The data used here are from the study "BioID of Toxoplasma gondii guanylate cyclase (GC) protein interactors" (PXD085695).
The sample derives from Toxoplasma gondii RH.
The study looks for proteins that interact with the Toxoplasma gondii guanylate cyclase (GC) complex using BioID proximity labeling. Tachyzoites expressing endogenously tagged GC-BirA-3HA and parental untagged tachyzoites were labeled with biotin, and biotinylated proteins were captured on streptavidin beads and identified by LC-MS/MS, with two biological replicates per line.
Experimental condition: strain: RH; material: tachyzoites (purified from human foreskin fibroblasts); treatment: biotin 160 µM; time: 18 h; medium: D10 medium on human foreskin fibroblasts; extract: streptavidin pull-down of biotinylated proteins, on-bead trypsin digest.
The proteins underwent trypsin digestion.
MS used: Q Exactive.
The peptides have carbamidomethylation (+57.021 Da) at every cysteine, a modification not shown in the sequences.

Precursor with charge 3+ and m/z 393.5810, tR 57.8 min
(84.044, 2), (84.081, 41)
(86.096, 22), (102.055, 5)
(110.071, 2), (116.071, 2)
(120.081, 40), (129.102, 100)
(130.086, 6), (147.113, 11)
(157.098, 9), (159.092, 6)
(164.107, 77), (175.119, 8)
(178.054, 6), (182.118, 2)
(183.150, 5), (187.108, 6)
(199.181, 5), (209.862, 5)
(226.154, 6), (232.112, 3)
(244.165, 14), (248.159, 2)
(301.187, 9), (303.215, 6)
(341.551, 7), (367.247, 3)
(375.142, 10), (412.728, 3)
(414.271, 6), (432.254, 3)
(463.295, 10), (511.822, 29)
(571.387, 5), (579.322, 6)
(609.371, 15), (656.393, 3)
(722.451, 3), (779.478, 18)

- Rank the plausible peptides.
  GVPLRLELGPK (confidence 0.99)

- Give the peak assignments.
  imm. E-H2O at 84.044; imm. K-NH3 at 84.081; imm. L/I at 86.096; imm. E at 102.055; a2+ at 129.102; y1-NH3+ at 130.086; y1+ at 147.113; b2+ at 157.098; a3+ at 226.154; y2+ at 244.165; y3+ at 301.187; y9+++ at 341.551; internal PLR at 367.247; y4+ at 414.271; y8++ at 463.295; y9++ at 511.822; internal PLRLE at 609.371; y6+ at 656.393; internal PLRLEL at 722.451